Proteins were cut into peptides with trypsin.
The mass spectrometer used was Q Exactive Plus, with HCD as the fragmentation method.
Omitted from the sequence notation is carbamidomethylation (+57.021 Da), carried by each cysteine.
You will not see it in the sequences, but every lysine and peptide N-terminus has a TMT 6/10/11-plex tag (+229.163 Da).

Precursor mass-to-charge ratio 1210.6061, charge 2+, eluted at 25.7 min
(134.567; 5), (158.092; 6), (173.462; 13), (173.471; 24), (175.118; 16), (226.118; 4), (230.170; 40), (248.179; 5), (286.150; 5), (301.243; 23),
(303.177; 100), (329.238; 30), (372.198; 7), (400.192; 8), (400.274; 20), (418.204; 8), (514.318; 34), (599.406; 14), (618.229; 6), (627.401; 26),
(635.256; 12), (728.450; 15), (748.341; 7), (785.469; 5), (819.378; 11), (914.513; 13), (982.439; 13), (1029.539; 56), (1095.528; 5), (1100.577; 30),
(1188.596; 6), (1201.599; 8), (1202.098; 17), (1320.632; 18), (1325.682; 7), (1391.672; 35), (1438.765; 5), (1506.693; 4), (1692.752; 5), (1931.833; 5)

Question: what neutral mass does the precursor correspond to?
The neutral mass is 2419.198 Da, from (m/z − 1.00728) × 2.

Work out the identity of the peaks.
175.118 y1 +R, 303.177 y3 +GA, 418.204 y4 +N[+0.9840], 635.256 y6 +CG, 748.341 y7 +I, 819.378 y8 +A, 982.439 y9 +Y, 1095.528 y10 +I, 1320.632 y12 +PQ, 1391.672 y13 +A, 1506.693 y14 +D, 1692.752 y16 +GE, 329.238 b1 +V, 400.274 b2 +A, 514.318 b3 +N, 627.401 b4 +L, 728.450 b5 +T, 785.469 b6 +G, 914.513 b7 +E, 1029.539 b8 +D, 1100.577 b9 +A, 1325.682 b11 +PQ, 1438.765 b12 +I, 158.092 y1-NH3, 286.150 y3-NH3, 400.192 y4-H2O, 618.229 y6-NH3, 301.243 a1, 599.406 a4, 1201.599 precursor-H2O 2+, 1202.098 precursor-NH3 2+, 226.118 internal PQ, 230.170 intact tag

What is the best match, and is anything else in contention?
1. VANLTGEDAPQIYAICGN[+0.9840]GAR, near certain, 99%

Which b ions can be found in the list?
b1, b2, b3, b4, b5, b6, b7, b8, b9, b11 and b12.

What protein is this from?
Pre-mRNA-splicing factor RSE1 (CTHT_0024090, G0S5A2, Chaetomium thermophilum), residues 432 to 452.